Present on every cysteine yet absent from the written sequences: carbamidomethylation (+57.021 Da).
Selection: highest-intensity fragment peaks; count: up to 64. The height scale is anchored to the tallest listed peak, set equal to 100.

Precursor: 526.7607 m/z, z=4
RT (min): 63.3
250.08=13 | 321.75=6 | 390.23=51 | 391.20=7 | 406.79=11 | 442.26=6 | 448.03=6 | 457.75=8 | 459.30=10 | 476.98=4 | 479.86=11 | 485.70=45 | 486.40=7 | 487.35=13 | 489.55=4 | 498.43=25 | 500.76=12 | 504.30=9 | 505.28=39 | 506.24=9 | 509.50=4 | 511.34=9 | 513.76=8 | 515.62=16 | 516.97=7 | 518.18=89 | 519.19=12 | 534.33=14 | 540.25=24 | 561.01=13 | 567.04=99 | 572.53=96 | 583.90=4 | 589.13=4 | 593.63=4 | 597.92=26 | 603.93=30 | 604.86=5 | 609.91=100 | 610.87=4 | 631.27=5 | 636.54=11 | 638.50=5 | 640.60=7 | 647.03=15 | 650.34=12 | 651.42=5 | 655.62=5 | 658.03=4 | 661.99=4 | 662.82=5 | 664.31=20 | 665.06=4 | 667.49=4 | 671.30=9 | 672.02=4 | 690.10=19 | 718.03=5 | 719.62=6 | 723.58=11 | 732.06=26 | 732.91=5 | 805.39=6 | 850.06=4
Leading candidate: NYKDELPRFELGHN(+0.98)GASR [0.95]
Modifications: deamidation on N14
Mass error: +0.2 ppm
Explained intensity: 55%
Cleavages seen: 9 of 17
Peak annotations: 609.91 y16+++; 567.04 y15+++; 572.53 b14+++; 390.23 y4; 485.70 y13+++; 505.28 y5; 732.06 b12++; 664.31 y17+++; 647.03 b10++; 250.08 a2; 487.35 y5-H2O; 650.34 b5; 406.79 y8++; 671.30 y12++; 504.30 b4-NH3; 506.24 y5 M+1; 391.20 y4 M+1; 651.42 b5 M+1; 850.06 y15++

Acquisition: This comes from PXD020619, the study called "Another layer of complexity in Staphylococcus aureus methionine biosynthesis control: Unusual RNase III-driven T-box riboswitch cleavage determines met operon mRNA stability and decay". The material is from Staphylococcus aureus subsp. aureus str. Newman. Recorded for this sample: strain: Newman; material: cells; medium: chemically defined medium without methionine; treatment: methionine addition after methionine deprivation; dose: 10 mM methionine; time: 240 min after methionine addition; method: Orbitrap Elite, label-free. Peptides were generated by digestion with trypsin. Fragmentation: CID. The fragment scans are low resolution (about ±0.5 m/z).